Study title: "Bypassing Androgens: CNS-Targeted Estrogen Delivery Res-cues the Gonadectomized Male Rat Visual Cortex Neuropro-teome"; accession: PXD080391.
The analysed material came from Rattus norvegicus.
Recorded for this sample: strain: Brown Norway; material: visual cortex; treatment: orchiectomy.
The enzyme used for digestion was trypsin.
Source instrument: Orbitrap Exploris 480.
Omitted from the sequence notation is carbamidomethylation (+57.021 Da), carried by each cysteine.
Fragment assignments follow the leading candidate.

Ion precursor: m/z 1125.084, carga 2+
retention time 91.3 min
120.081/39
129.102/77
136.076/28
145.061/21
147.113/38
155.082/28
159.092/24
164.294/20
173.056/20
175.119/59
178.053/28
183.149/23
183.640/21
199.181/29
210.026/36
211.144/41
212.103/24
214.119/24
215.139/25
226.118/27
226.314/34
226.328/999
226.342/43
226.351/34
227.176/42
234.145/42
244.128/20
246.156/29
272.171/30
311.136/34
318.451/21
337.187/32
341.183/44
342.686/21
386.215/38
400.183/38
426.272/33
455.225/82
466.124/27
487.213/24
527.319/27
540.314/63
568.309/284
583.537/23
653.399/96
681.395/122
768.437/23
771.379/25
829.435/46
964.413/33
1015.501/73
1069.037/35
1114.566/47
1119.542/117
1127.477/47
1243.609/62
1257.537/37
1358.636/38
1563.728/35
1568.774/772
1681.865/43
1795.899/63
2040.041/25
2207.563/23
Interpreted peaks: 175.119 = y(1) +R, 272.171 = y(2) +P, 386.215 = y(3) +N, 829.435 = y(7), 1015.501 = y(9) +GE, 1114.566 = y(10) +V, 1243.609 = y(11) +E, 1358.636 = y(12) +D, 1568.774 = y(14) +PL, 1681.865 = y(15) +I, 1795.899 = y(16) +N, 211.144 = b(2) +IP, 568.309 = b(6), 681.395 = b(7) +I, 337.187 = b(4)-H2O, 183.149 = a(2), 540.314 = a(6), 653.399 = a(7), 226.118 = internal GSV-H2O, 244.128 = internal GSV, 341.183 = internal PGSV, 455.225 = internal PGSVN
ID: IPGSVNIPLDEVGEALQMNPR [99%]
Monoisotopic mass: 2248.1522 Da
Intensity explained: 47%
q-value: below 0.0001
Source protein: Thiosulfate sulfurtransferase like domain containing 3 (Tstd3, A0ABK0LHM8)
Taxon: Rattus norvegicus